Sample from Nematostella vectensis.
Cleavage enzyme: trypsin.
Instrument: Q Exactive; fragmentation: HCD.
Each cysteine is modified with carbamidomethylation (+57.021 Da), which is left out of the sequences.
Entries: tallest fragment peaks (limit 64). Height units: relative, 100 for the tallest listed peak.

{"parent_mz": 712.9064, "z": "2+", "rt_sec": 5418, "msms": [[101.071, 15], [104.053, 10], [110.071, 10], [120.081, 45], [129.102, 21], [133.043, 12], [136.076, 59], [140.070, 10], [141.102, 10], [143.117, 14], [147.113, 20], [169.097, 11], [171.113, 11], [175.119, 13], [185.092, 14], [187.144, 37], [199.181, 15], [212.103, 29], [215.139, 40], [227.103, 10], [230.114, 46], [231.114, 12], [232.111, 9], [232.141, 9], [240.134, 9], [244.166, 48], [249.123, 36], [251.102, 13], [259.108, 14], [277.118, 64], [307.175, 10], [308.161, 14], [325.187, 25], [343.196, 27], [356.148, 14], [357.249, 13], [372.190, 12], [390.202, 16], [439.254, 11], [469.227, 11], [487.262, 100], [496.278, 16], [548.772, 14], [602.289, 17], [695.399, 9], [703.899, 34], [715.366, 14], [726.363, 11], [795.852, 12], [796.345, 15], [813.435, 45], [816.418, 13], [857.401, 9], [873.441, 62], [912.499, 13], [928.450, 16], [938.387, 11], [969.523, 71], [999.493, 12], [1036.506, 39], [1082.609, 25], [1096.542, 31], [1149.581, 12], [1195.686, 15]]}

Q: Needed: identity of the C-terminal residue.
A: Lysine (K)

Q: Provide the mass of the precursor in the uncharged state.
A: Computed: 1423.798 Da. Method: (m/z − 1.00728) × 2.

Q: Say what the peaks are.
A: a1 101.071 | y1-H2O 129.102 | y1 147.113 | b2-H2O 212.103 | b2 230.114 | y2 244.166 | b3-H2O 325.187 | b3 343.196 | internal PEE 356.148 | y3 357.249 | b4-NH3 439.254 | internal PEEL 469.227 | b5-NH3 496.278 | precursor-H2O++ 703.899 | y7 813.435 | y8 912.499 | y9 969.523 | y10 1082.609 | y11 1195.686

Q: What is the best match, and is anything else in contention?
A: QTLLGVTPEELPK
Probability correct: 99%
Further peaks fit a co-eluting peptide: EFLYGTLDPNTR (2+, m/z 713.36): y1 175.119 | b2 277.118 | b3 390.202 | y4 487.262 | y5 602.289 | y7 816.418 | y8 873.441 | y9 1036.506 | y10 1149.581